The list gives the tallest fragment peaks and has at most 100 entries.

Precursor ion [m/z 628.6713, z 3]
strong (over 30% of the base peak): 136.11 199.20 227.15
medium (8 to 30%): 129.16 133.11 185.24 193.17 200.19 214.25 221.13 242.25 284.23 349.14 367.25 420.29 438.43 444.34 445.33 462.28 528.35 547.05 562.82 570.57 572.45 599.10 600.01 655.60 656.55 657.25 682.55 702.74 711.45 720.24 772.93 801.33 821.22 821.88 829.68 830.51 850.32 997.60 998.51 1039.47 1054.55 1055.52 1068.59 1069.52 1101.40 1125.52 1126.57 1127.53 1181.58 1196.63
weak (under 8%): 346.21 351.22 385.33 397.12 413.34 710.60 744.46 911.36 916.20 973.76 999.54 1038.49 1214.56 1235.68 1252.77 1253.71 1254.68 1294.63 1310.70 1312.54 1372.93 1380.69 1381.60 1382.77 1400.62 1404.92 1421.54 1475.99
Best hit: LLGYQLAAYFD[Carbamidomethyl]KPTAR [85%]; else LLGYQLAAYFDK[Carbamidomethyl]PTAR [5%]
These differ only in where the modification sits.
Mods: carbamidomethylation on D11
Precursor error: -1.1 ppm
Explained intensity: 45%
Bond coverage: 9 of 15
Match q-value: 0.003
Observed mass: 1882.992 Da
Residues whose order the peaks leave open: Y4-Q5, Y9-F10, P13-R16
Labelled peaks under the best match: 444.34 y4 | 572.45 y5 +K | 744.46 y6 +D[Carbamidomethyl] | 1054.55 y8 +YF | 1125.52 y9 +A | 1196.63 y10 +A | 599.10 y10^2+ | 655.60 y11^2+ +L | 801.33 y13^2+ +YQ | 829.68 y14^2+ +G | 227.15 b2 +LL | 284.23 b3 +G | 830.51 b8 | 1312.54 b11 +YFD[Carbamidomethyl] | 657.25 b11^2+ | 710.60 y12-H2O^2+ | 1294.63 b11-H2O | 199.20 a2 | 136.11 imm. Y | 445.33 y4 isotope | 1055.52 y8 isotope

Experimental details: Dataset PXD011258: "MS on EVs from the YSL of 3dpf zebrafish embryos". Sample: Danio rerio. Conditions of this sample: material: extracellular vesicles. Proteolytic enzyme: trypsin. Peptides were fragmented with HCD and the spectra were recorded on LTQ Orbitrap. Fragment m/z values are accurate only to about 0.5.